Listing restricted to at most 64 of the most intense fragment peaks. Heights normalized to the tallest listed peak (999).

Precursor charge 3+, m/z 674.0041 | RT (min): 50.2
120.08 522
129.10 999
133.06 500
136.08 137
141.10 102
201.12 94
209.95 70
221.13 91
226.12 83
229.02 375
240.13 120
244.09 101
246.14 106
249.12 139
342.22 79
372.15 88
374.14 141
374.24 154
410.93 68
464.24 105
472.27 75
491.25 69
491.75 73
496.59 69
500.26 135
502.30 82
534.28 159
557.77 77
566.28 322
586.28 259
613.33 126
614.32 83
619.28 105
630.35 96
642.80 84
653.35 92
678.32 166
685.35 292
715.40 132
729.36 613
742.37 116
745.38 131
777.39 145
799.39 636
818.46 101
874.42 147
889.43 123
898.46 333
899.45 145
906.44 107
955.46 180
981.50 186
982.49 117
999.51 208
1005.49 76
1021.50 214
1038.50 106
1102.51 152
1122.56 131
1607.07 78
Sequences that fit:
1) KAAAEDVNVTFEDQQKIN - near certain, 99%
Molecular formula: C86H138N24O32 | Precursor error: -0.2 ppm | Share of listed intensity explained: 48% | Backbone bonds with an ion: 13 of 17 | Source protein: Prefoldin subunit 4 (PFDN4, Q9NQP4) | Organism: Homo sapiens | Residues whose order the peaks leave open: K1-A4, E5-D6
Annotation: 799.39 [b(8)]; 120.08 [F immonium]; 133.06 [y(1)]; 898.46 [b(9)]; 685.35 [b(7)]; 586.28 [b(6)]; 1021.50 [y(8)]; 999.51 [b(10)]; 981.50 [b(10)-H2O]; 374.24 [y(3)]; 874.42 [y(7)]; 249.12 [int TF]; 500.26 [b(10)^2+]; 745.38 [y(6)]; 1122.56 [y(9)]; 613.33 [y(5)-NH3]; 982.49 [b(10)-NH3]; 246.14 [y(2)]; 244.09 [int DQ]; 630.35 [y(5)]; 201.12 [int VT]; 221.13 [int TF-CO]; 372.15 [int DQQ]; 502.30 [y(4)]; 342.22 [b(4)]; 491.75 [b(10)-NH3^2+]; 491.25 [b(10)-H2O^2+]

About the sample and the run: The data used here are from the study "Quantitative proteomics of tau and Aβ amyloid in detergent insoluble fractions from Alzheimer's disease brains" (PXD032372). The biological material was derived from Homo sapiens. The sample: material: frontal cortex; clinical group: Alzheimer's disease. The protease here was Lys-N. These are HCD spectra acquired on Orbitrap Eclipse.